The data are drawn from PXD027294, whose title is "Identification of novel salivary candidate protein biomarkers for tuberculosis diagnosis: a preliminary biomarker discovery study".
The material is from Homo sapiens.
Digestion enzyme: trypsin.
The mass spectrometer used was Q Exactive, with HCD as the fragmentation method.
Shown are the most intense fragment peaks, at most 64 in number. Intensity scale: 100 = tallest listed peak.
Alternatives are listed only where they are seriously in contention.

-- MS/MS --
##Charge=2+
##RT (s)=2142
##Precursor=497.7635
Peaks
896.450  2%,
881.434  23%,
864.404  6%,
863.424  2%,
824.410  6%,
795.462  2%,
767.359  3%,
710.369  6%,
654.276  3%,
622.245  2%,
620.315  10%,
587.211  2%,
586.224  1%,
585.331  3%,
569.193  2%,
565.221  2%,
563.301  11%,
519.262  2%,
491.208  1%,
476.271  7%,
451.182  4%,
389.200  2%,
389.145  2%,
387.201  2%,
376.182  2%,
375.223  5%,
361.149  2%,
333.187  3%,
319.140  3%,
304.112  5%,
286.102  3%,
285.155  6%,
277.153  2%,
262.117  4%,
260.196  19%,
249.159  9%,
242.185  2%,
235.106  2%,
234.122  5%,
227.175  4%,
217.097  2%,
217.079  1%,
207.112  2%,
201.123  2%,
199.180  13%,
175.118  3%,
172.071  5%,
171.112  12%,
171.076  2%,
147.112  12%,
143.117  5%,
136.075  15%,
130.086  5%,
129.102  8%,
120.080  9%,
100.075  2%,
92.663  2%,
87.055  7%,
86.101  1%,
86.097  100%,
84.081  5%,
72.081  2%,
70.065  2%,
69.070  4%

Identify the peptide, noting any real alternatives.
IGNFSTDIK - very high, 99%

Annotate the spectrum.
imm K-NH3 = 84.081; imm L/I = 86.097; imm N = 87.055; imm F = 120.080; y1-H2O = 129.102; y1-NH3 = 130.086; a2 = 143.117; y1 = 147.112; b2 = 171.112; int(GN) = 172.071; int(FS-CO) = 207.112; int(TD) = 217.079; int(FS-H2O) = 217.097; int(NF-CO) = 234.122; int(FS) = 235.106; y2-H2O = 242.185; y2 = 260.196; int(NF) = 262.117; b3 = 285.155; int(STD-H2O) = 286.102; int(STD) = 304.112; int(GNF) = 319.140; y3 = 375.223; int(FSTD) = 451.182; y4 = 476.271; y5 = 563.301; y6 = 710.369; y7 = 824.410; y8-H2O = 863.424; y8-NH3 = 864.404; y8 = 881.434

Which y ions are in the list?
y1, y2, y3, y4, y5, y6, y7 and y8.